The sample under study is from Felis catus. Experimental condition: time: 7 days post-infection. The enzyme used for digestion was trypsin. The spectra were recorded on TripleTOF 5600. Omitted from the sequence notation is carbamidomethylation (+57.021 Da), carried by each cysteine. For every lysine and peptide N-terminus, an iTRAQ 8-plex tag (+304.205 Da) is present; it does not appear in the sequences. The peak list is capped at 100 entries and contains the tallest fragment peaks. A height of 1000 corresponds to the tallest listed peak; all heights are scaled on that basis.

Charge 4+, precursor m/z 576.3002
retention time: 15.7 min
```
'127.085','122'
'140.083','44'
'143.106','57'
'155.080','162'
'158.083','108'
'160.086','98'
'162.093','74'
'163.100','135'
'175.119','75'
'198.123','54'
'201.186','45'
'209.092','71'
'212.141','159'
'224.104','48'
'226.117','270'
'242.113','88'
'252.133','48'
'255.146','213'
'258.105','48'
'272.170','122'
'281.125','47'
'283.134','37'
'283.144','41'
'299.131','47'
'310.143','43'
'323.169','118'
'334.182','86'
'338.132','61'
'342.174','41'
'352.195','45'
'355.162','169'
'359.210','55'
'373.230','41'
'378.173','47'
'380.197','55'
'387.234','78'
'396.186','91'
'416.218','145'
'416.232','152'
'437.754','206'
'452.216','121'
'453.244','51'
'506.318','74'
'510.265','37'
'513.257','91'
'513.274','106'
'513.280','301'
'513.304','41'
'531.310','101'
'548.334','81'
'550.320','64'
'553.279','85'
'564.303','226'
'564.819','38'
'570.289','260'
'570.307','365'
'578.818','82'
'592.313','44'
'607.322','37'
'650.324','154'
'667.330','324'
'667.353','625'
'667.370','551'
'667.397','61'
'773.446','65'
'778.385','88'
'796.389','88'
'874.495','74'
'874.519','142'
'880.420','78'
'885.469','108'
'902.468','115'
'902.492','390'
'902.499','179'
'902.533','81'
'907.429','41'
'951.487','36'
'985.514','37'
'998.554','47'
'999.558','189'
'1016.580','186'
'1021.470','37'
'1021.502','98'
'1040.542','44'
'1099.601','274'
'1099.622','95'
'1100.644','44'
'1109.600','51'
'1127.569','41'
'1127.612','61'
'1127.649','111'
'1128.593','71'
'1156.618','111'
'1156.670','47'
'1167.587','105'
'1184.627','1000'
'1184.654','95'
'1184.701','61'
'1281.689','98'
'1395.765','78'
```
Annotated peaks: {"y(1) +R": 175.119, "y(2) +P": 272.170, "y(3) +S": 359.210, "y(4) +G": 416.232, "y(5) +P": 513.280, "y(6) +G": 570.307, "y(7) +P": 667.353, "y(7)^2": 334.182, "y(8) +E": 796.389, "y(10) +PQ": 1021.502, "b(4)": 773.446, "b(4)^2": 387.234, "b(5) +E": 902.499, "b(6) +P": 999.558, "b(7) +Q": 1127.612, "b(7)^2": 564.303, "b(8) +G": 1184.627, "b(9) +P": 1281.689, "y(2)-NH3": 255.146, "y(3)-NH3": 342.174, "y(6)-NH3": 553.279, "y(7)-NH3": 650.324, "y(8)-H2O": 778.385, "y(9)-NH3": 907.429, "b(2)-NH3": 531.310, "b(5)-NH3": 885.469, "b(7)-H2O": 1109.600, "b(8)-NH3": 1167.587, "a(7)": 1099.622, "int(PQ-CO)": 198.123, "int(PGS-H2O)": 224.104, "int(PQ)": 226.117, "int(PGS)": 242.113, "int(GPP)": 252.133, "int(PPQ)": 323.169, "int(PQE)": 355.162, "int(PGPGS)": 396.186, "int(PQEP)": 452.216}
Rank 1: SRPQEPQGPPQEPGPGSPR - high, 99%
Modified residues: only the fixed ones; Backbone bonds with an ion: 14 of 18; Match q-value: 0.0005; Protein's organism: Felis catus; Residues whose order the peaks leave open: S1-Q4, P10-Q11